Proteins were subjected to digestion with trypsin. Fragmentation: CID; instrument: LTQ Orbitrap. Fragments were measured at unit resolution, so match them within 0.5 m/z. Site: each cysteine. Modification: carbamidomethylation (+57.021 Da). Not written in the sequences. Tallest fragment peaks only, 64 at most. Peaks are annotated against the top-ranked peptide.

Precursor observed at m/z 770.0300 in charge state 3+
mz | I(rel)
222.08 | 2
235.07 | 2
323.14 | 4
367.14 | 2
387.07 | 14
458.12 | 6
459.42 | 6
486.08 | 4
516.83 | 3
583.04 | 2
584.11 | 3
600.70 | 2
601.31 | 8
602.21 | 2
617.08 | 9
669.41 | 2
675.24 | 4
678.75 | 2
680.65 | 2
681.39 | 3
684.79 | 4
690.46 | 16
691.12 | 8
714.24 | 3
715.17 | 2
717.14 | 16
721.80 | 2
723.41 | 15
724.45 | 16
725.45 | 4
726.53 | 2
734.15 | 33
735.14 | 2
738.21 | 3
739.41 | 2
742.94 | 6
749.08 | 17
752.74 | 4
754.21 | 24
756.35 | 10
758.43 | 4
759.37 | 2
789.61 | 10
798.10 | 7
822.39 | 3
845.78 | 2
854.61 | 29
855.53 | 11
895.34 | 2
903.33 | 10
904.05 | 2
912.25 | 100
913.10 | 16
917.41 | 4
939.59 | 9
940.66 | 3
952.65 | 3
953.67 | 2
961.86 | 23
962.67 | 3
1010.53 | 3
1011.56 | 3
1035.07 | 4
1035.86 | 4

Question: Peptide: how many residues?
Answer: Its length is 19 residues.

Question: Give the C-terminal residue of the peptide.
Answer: Arginine, i.e. R.

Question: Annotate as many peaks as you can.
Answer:
y7	917.41
y10^2 +SID	617.08
y12^2 +SF	734.15
y13^2 +Q	798.10
y14^2 +L	854.61
y15^2 +D	912.25
y16^2 +V	961.86
y17^2 +M(+15.99)	1035.07
b3 +(-17.03)-QQM(+15.99)	387.07
b4 +V	486.08
b5 +D	601.31
b6 +L	714.24
b2-18	222.08
y11^2 or y17^3	690.46
b5 13C	602.21

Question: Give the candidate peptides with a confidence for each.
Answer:
1. (-17.03)-QQM(+15.99)VDLQSFSIDHFESNKR (confidence 99%)

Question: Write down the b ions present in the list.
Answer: b3, b4, b5 and b6.